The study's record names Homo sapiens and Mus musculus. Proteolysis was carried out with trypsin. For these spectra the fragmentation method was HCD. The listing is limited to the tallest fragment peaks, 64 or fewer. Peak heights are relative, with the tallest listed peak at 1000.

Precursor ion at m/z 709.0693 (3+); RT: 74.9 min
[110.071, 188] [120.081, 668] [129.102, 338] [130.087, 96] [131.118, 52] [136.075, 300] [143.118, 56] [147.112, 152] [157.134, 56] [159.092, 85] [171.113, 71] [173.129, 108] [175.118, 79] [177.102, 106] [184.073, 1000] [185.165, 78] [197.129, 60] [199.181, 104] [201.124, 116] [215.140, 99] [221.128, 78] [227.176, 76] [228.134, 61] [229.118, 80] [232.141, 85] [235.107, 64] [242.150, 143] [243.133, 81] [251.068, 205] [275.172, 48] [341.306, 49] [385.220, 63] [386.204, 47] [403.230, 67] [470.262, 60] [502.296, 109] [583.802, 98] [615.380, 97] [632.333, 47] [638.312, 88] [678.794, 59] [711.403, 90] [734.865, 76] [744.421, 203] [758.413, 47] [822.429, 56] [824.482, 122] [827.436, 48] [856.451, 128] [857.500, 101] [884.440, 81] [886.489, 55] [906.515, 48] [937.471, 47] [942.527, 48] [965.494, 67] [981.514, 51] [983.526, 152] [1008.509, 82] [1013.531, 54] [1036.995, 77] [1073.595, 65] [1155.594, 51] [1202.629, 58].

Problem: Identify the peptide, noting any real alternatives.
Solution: LQLVEAGLVECLLEIVQQK (prob. 0.99)

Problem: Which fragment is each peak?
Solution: y1-H2O 129.102; y6 744.421; y1 147.112; b2 242.150; b8 824.482; y4 502.296; y7 857.500; y5 615.380; y1-NH3 130.087; b7 711.403; y3 403.230; y9 1073.595; y3-H2O 385.220; int QLVE 470.262; y10 1202.629; b11 1155.594; y2 275.172; y17^2+ 942.527; y15-H2O^2+ 827.436; b9-NH3 906.515; y3-NH3 386.204

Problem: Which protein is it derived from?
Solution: Rap1 GTPase-GDP dissociation stimulator 1 (RAP1GDS1, P52306, Homo sapiens), residues 259 to 277; it is shared, with other genes numbering 2.

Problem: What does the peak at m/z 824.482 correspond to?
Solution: The signal at m/z 824.482 is annotated b8: the first 8 residues (LQLVEAGL), charge 1+.